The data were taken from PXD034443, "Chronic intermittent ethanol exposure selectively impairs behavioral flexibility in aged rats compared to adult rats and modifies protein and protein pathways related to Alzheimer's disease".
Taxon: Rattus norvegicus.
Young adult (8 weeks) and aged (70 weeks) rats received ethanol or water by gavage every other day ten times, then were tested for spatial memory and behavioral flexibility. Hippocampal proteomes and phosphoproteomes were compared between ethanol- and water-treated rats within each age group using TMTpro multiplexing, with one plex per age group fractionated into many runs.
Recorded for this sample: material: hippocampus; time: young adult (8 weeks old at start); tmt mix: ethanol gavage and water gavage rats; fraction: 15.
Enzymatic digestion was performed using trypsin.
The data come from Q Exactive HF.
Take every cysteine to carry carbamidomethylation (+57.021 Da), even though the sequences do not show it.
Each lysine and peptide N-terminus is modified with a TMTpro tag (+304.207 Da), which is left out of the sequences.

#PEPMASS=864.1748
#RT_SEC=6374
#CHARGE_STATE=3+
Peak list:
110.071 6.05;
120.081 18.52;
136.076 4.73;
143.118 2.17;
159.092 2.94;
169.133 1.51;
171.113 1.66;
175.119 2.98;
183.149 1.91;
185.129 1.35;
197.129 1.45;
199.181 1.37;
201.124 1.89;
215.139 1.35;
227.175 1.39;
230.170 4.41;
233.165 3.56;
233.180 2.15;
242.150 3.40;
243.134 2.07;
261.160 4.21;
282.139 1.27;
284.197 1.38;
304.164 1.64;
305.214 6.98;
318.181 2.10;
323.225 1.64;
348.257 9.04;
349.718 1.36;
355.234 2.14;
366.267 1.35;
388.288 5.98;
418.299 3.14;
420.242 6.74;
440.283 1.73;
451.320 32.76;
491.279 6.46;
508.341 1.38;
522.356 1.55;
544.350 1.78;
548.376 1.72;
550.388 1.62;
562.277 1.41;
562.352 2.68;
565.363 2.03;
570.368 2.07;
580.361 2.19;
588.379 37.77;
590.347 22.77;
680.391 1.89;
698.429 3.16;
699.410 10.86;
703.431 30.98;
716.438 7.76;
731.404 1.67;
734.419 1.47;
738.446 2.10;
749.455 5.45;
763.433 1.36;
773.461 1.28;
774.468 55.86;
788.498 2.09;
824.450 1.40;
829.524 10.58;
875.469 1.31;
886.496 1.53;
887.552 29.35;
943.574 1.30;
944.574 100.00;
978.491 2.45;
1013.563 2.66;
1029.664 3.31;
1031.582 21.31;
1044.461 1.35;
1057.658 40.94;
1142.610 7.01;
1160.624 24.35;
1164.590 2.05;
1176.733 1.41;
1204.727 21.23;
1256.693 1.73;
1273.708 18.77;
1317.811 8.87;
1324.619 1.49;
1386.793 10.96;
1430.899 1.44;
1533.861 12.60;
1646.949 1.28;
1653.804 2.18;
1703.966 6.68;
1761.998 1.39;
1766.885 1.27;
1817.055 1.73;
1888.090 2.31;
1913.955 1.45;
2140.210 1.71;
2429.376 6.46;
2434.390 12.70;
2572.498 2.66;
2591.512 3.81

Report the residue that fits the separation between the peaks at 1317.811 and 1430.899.
Spacing 113.088 -> leucine or isoleucine (L/I), residue mass 113.084.

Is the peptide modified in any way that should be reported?
No, none to report.

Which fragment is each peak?
y1 +K 451.320
y2 +H 588.379
y3 +Q 716.438
y4 +L 829.524
y6 +SD 1031.582
y7 +E 1160.624
y8 +I 1273.708
y9 +L 1386.793
y10 +F 1533.861
y12 +GI 1703.966
y13 +L 1817.055
y14 +A 1888.090
b1 +D 420.242
b2 +A 491.279
b3 +V 590.347
b4 +I 703.431
b5 +A 774.468
b6 +L 887.552
b7 +G 944.574
b8 +I 1057.658
b9 +F 1204.727
b10 +L 1317.811
b11 +I 1430.899
b14 +ESD 1761.998
b17 +LQH 2140.210
y2-H2O 570.368
y3-H2O 698.429
y3-NH3 699.410
y6-H2O 1013.563
y7-H2O 1142.610
y8-NH3 1256.693
a3 562.352
a8 1029.664
a9 1176.733
int. AV-CO 143.118
int. AV 171.113
int. IA 185.129
int. LI-CO 199.181
int. IE-CO 215.139
int. LI 227.175
int. IF-CO 233.165
int. LQ 242.150
int. IE 243.134
int. IF 261.160
int. AVI 284.197
int. GIF 318.181
int. AVIA 355.234
immonium H 110.071
immonium F 120.081
tag ion 305.214

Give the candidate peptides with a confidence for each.
DAVIALGIFLIESDLQHK - 99%

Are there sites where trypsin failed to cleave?
No missed sites.